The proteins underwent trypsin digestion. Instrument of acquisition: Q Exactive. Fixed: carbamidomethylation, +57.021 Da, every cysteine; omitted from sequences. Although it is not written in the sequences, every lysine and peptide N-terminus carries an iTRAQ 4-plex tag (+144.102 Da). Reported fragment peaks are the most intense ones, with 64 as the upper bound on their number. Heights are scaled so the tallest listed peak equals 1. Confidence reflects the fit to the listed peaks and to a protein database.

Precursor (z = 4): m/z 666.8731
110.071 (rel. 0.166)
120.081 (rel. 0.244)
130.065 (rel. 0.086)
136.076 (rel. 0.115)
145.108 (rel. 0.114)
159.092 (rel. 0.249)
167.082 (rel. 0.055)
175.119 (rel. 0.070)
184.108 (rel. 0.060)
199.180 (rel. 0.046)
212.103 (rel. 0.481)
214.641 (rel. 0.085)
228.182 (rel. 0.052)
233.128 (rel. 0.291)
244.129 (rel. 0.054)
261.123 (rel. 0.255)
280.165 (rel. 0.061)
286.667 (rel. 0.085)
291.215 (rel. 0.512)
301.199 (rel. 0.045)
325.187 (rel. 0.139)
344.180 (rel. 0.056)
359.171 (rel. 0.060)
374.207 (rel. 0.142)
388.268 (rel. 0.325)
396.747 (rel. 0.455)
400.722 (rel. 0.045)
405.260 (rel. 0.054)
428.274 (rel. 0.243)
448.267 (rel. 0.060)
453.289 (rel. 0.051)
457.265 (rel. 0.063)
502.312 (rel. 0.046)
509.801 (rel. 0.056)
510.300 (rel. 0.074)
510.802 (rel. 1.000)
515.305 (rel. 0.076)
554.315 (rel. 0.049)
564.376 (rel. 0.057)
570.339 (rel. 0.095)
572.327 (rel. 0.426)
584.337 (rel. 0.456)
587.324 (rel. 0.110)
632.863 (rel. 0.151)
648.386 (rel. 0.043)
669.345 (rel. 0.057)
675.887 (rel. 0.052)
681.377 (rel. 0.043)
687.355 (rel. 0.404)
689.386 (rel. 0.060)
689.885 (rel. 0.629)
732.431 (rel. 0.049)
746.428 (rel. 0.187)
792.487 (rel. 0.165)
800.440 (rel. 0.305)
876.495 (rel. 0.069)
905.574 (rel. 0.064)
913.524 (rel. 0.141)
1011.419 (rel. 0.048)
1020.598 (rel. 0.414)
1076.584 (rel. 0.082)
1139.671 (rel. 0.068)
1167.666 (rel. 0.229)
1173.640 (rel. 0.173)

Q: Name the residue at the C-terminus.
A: K = lysine.

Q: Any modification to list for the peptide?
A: Negative.

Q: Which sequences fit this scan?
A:
- FKLDLDFPNLPYLIDGSHK 0.99

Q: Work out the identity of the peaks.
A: 510.802: b6++, 689.885: b9++, 291.215: y1, 212.103: internal PN, 584.337: b7++, 396.747: b4++, 572.327: y4, 1020.598: b6, 687.355: y5, 800.440: y6, 233.128: internal PY-CO, 261.123: internal PY, 120.081: immonium F, 428.274: y2, 1167.666: b7, 746.428: b10++, 1173.640: y9, 110.071: immonium H, 792.487: b4, 632.863: b8++, 374.207: internal LPY, 913.524: y7, 325.187: internal PNL, 136.076: immonium Y, 145.108: whole tag, 587.324: y9++, 214.641: y2++, 286.667: y4++, 1076.584: y8, 515.305: y3, 1139.671: a7, 905.574: b5, 457.265: y7++, 359.171: internal FPN, 184.108: internal PN-CO, 669.345: y5-H2O, 564.376: b2, 344.180: y5++, 453.289: b5++, 554.315: y4-H2O, 400.722: y6++, 681.377: b9-NH3++